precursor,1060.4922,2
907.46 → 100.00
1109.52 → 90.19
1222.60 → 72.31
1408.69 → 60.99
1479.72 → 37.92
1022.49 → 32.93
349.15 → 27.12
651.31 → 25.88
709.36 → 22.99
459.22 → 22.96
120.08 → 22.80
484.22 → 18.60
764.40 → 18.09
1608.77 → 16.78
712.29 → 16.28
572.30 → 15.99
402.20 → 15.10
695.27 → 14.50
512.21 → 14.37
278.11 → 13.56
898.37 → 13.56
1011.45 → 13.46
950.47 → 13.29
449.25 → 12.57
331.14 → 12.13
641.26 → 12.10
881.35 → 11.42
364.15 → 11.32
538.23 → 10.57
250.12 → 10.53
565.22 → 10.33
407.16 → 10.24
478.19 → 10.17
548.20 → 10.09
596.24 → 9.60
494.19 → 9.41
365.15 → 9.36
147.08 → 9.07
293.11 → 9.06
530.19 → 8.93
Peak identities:
907.46 y9
1109.52 y11
1222.60 y12
1408.69 y13
1479.72 y14
1022.49 y10
349.15 b3
709.36 y7
459.22 y5
120.08 immonium F
484.22 a4
1608.77 y15
712.29 b6
572.30 y6
402.20 y4
695.27 b6-NH3
512.21 b4
278.11 int NY
898.37 b7
1011.45 b8
449.25 int PTHI
331.14 b3-H2O
641.26 b5
881.35 b7-NH3
364.15 int YEA
250.12 int NY-CO
407.16 int NYE
478.19 int NYEA
494.19 int SNYE
365.15 int SNY
147.08 y1
293.11 int YE
Best candidate: FSNYEAWLSDPTHIGPSAQ (confident)
PTMs: none; Cleavages seen: 13 of 18; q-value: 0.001; Measured neutral mass: 2118.970 Da

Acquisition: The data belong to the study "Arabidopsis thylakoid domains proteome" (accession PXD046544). The sample was obtained from Arabidopsis thaliana. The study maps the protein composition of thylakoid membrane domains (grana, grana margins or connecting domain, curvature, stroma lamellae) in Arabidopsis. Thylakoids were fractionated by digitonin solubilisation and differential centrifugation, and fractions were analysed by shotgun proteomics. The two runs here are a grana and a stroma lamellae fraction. Sample conditions: strain: Col-0; genotype: wild type; material: thylakoid stroma lamellae fraction. The protease used was trypsin. MS2 spectra: HCD, acquired on Q Exactive.